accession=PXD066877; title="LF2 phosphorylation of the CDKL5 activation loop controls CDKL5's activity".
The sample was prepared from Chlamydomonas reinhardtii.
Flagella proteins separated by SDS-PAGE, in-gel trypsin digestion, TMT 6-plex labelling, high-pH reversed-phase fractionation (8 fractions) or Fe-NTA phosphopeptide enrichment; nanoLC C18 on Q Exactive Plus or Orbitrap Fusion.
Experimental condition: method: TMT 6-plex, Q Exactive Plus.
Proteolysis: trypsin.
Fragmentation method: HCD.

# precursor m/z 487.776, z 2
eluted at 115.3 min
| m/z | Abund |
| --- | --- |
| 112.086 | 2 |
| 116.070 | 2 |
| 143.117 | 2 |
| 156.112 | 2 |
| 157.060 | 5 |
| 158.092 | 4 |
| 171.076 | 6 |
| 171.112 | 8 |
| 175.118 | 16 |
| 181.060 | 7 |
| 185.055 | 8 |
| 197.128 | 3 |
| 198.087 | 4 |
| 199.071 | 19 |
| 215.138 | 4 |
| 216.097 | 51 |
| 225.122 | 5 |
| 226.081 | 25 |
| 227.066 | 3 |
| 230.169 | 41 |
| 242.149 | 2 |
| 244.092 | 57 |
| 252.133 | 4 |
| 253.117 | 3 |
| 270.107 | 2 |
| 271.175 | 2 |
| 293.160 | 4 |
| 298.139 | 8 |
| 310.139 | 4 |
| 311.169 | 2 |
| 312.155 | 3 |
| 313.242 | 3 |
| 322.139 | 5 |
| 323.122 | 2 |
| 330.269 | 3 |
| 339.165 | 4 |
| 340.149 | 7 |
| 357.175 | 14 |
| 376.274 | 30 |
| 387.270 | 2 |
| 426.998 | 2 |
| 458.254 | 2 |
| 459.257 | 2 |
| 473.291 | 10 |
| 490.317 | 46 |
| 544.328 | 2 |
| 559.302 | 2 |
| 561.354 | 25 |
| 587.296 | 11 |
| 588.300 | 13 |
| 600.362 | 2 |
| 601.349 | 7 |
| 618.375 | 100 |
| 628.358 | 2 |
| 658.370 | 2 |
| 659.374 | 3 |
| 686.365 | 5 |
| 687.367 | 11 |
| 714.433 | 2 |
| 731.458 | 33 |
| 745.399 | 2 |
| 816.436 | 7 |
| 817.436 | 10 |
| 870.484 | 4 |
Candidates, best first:
  NELGANK(+229.16) (prob. 0.99)
Formula: C38[13C]4H72N11[15N]O14; Explained intensity: 69%; Cleavages seen: 5 of 6; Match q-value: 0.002; Protein match: Uncharacterized protein (CHLRE_16g669900v5, A8JB52); Protein positions: 23-29; Residues the ladder does not order: N1-E2
Fragment matches: 143.117 is int LG-CO, 171.112 is int LG, 216.097 is a2, 226.081 is b2-H2O, 227.066 is b2-NH3, 230.169 is cleaved tag, 242.149 is int LGA, 244.092 is b2, 339.165 is b3-H2O, 340.149 is b3-NH3, 357.175 is b3, 376.274 is y1, 473.291 is y2-NH3, 490.317 is y2, 544.328 is y3-NH3, 561.354 is y3, 600.362 is y4-H2O, 601.349 is y4-NH3, 618.375 is y4, 714.433 is y5-NH3, 731.458 is y5